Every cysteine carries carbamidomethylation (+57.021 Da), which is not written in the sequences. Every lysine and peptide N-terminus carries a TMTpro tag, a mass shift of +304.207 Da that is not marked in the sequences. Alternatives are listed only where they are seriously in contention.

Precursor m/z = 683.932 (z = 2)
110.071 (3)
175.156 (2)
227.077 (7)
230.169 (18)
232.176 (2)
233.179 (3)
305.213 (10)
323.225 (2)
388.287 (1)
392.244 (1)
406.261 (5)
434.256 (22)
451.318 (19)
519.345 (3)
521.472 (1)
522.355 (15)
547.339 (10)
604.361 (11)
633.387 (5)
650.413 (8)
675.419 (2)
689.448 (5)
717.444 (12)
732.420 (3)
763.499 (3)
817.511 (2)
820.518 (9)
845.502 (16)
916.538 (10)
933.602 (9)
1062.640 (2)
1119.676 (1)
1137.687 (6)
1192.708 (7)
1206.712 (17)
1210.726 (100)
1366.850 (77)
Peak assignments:
m/z 451.318: y1
m/z 522.355: y2
m/z 650.413: y3
m/z 763.499: y4
m/z 820.518: y5
m/z 933.602: y6
m/z 434.256: b1
m/z 547.339: b2
m/z 604.361: b3
m/z 717.444: b4
m/z 845.502: b5
m/z 916.538: b6
m/z 633.387: y3-NH3
m/z 406.261: a1
m/z 519.345: a2
m/z 689.448: a4
m/z 817.511: a5
m/z 675.419: prec-NH3 2+
m/z 1366.850: prec
m/z 305.213: tag ion
Candidate sequences: {"ELGLQAK": "99%"}
Mods: only the fixed ones | Elemental formula: C49[13C]14H109N11[15N]4O17 | Theoretical neutral mass: 1365.8477 Da | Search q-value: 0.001 | Order taken from the database: none

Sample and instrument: The proteins underwent trypsin digestion. Measurements were performed with Orbitrap Exploris 480 as the instrument. Processing: isotope clusters collapsed and converted to charge 1; other peaks left as measured.